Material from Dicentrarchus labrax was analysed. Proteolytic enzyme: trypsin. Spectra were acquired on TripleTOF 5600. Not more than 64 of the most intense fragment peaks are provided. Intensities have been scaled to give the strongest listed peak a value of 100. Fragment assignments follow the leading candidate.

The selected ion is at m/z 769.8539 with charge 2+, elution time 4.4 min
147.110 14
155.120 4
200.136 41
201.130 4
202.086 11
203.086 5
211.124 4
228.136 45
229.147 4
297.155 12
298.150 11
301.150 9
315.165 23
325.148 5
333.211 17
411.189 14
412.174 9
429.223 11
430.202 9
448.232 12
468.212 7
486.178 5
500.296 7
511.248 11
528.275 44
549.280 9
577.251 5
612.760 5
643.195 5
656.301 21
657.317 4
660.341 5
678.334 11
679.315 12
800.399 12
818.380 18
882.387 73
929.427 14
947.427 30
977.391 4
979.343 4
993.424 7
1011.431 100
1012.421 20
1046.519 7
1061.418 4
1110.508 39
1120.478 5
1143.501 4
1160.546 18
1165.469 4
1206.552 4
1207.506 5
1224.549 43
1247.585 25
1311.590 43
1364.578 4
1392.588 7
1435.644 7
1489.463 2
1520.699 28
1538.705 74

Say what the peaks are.
y1 +K 147.110
y3 +SV 333.211
y4 +D 448.232
y5 +T 549.280
y6 +E 678.334
y8 +GM[+15.9949] 882.387
y9 +E 1011.431
y10 +V 1110.508
y11 +N 1224.549
y12 +S 1311.590
y12^2 656.301
b2 +NL 228.136
b3 +S 315.165
b5 +NV 528.275
b6 +E 657.317
b13 1392.588
y9-CH4SO 947.427
y9-H2O 993.424
y11-CH4SO 1160.546
y11-H2O 1206.552
y11-NH3 1207.506
b3-H2O 297.155
b5-NH3 511.248
a2 200.136
precursor 1538.705
internal SNV 301.150

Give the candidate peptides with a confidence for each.
NLSNVEGM[+15.9949]ETDSVK - 0.99

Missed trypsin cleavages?
Missed cleavages: none.

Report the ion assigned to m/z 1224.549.
m/z 1224.549 is y11: the last 11 residues (NVEGMETDSVK), charge 1+.